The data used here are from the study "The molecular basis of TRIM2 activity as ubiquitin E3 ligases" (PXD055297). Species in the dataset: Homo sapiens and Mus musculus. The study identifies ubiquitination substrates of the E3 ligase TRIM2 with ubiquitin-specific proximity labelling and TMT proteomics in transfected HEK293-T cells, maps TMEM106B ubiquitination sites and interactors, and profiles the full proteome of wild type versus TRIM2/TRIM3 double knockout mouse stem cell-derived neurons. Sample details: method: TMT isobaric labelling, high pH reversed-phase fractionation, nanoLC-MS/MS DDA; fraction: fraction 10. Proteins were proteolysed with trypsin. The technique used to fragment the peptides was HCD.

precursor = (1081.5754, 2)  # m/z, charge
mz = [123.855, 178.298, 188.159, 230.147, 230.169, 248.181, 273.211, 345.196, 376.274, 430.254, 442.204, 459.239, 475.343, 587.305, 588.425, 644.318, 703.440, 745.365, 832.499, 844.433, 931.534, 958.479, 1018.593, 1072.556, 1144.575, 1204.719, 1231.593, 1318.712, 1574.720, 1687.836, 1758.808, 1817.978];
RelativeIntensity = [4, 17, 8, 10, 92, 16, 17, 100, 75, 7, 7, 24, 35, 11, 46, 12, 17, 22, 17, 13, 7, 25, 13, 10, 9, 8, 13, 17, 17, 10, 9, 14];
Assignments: 230.17 cleaved tag, 345.20 b1, 376.27 y1, 459.24 b2, 475.34 y2, 587.31 b3, 588.43 y3, 644.32 b4, 745.37 b5, 832.50 y5, 844.43 b6, 958.48 b7, 1018.59 y7, 1072.56 parent-H2O++, 1231.59 b9, 1318.71 y9, 1574.72 b12, 1817.98 y14
Possible sequences:
1. [TMT6plex]-N[Deamidated]NQGTVNWSVEDIVK[TMT6plex]	near certain
Modified residues: a TMT 6/10/11-plex tag on the N-terminus, deamidation on N1 and a TMT 6/10/11-plex tag on K15 | Formula: C89[13C]8H154N22[15N]2O31 | Calculated mass: 2161.1421 Da | Explained intensity: 79% | From protein: Importin subunit alpha-1 (Kpna2, P52293)